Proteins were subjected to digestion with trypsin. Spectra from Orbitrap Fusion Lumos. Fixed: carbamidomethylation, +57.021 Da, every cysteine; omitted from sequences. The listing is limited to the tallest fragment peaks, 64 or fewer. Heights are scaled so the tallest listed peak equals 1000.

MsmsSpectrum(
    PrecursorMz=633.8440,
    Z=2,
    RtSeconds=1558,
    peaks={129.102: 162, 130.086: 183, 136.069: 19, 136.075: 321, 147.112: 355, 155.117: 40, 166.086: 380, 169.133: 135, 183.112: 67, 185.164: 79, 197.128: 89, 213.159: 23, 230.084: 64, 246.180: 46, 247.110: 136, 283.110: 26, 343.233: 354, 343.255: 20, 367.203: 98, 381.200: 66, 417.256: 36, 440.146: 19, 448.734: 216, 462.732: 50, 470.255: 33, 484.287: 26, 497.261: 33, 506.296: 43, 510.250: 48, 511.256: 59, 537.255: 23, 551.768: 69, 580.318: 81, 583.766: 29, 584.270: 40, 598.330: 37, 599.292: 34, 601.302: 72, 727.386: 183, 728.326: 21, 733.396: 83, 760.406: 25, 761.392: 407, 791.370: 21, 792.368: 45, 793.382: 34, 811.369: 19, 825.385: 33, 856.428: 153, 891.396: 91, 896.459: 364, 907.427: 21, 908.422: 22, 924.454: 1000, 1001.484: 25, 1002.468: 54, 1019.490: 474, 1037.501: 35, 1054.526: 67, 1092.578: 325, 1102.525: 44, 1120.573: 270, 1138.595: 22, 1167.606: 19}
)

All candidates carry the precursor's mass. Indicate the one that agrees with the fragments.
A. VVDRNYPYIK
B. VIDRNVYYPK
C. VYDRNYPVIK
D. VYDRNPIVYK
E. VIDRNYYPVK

E, sequence VIDRNYYPVK.

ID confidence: confident
Peaks accounted for: 129.102 y1-H2O, 130.086 y1-NH3, 136.075 imm. Y, 147.112 y1, 169.133 int(PV-CO), 185.164 a2, 197.128 int(PV), 213.159 b2, 246.180 y2, 343.233 y3, 381.200 b6++, 462.732 b7++, 470.255 y7++, 484.287 b4, 506.296 y4, 511.256 b8++, 580.318 b5-H2O, 598.330 b5, 733.396 a6, 761.392 b6, 896.459 a7, 907.427 b7-NH3, 924.454 b7, 1037.501 y8-NH3, 1054.526 y8, 1092.578 a9, 1120.573 b9, 1167.606 y9
Likely co-fragmented peptide: VM[Oxidation]YEFYNRK/2 at m/z 633.30, with 247.110 b2, 417.256 y3, 727.386 y5, 856.428 y6, 1019.490 y7